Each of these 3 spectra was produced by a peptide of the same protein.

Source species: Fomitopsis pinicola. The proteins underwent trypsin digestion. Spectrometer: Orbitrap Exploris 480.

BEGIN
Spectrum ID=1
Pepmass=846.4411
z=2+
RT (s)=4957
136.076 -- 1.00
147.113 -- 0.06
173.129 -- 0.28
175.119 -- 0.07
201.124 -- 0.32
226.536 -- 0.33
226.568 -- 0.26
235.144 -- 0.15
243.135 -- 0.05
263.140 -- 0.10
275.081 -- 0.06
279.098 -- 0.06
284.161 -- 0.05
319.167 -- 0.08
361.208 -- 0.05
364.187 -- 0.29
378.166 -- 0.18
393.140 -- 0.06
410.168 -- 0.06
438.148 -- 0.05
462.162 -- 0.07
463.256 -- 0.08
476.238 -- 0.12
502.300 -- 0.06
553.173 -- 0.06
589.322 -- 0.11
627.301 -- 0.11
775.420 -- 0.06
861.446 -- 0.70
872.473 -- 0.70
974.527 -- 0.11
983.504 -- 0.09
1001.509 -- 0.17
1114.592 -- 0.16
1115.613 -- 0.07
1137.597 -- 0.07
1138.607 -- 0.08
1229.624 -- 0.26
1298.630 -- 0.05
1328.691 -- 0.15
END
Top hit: SLYVDLEPSVIDDVK
Conf.: 99%
Runners-up: none
Matched peaks: 136.076 [immonium Y], 147.113 [y1], 173.129 [a2], 201.124 [b2], 235.144 [internal YV-CO], 243.135 [internal LE], 263.140 [internal YV], 284.161 [internal PSV], 361.208 [y3], 364.187 [b3], 378.166 [internal YVD], 463.256 [b4], 476.238 [y4], 589.322 [y5], 627.301 [internal PSVIDD], 775.420 [y7], 872.473 [y8], 983.504 [y9-H2O], 1001.509 [y9], 1114.592 [y10], 1229.624 [y11], 1328.691 [y12]
Probable co-eluting peptide: YDNC[+57.0215]YIPFDDVIR/2 at m/z 845.38, with 175.119 [y1], 279.098 [b2], 393.140 [b3], 502.300 [y4], 553.173 [b4], 861.446 [y7], 974.527 [y8], 1137.597 [y9]

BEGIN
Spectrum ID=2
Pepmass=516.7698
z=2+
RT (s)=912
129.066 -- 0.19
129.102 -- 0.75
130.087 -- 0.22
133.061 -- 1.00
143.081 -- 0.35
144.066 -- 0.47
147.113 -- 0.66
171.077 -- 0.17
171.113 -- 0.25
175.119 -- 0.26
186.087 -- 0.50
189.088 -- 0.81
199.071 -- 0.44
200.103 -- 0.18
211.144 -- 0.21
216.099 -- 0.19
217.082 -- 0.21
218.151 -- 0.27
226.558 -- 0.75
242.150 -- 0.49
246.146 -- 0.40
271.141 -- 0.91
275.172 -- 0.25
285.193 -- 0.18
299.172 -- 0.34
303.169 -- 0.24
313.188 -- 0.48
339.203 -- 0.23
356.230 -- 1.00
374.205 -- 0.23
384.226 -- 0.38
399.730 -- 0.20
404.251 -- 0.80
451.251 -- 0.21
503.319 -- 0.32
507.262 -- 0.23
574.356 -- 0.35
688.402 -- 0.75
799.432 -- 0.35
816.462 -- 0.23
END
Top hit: DTQNAVGTVK
Conf.: 99%
Runners-up: none
Matched peaks: 129.102 [y1-H2O], 130.087 [y1-NH3], 147.113 [y1], 189.088 [a2], 199.071 [b2-H2O], 217.082 [b2], 399.730 [y8-H2O^2], 404.251 [y4], 503.319 [y5], 574.356 [y6], 688.402 [y7], 799.432 [y8-NH3], 816.462 [y8]

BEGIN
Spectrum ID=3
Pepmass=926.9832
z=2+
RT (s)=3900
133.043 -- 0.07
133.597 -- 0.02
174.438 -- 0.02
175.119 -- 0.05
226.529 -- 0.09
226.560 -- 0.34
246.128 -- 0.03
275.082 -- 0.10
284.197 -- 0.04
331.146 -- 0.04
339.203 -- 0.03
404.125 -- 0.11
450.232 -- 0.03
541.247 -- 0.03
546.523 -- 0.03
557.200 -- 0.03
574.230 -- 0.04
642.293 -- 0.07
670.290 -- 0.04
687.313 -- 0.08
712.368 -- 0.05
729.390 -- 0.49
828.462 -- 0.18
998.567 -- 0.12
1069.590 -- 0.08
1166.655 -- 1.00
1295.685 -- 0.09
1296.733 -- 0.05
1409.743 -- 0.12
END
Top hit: LGIC[+57.0215]NEPAAVVPGSELAR
Conf.: 99%
Runners-up: none
Matched peaks: 133.043 [immonium C(cam)], 175.119 [y1], 275.082 [internal C[+57.0215]N], 284.197 [b3], 331.146 [internal GIC[+57.0215]], 339.203 [internal PAAV], 404.125 [internal C[+57.0215]NE], 541.247 [b5-NH3], 670.290 [b6-NH3], 687.313 [b6], 712.368 [y7-NH3], 729.390 [y7], 828.462 [y8], 998.567 [y10], 1069.590 [y11], 1166.655 [y12], 1295.685 [y13], 1409.743 [y14]

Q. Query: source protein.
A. Tubulin alpha chain (FOMPIDRAFT_1022222, S8FZN2, Fomitopsis schrenkii).

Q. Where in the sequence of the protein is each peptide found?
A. SLYVDLEPSVIDDVK (62-76), DTQNAVGTVK (324-333), LGICNEPAAVVPGSELAR (350-367).

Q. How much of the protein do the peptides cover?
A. 43 of 446 amino acid residues (10%).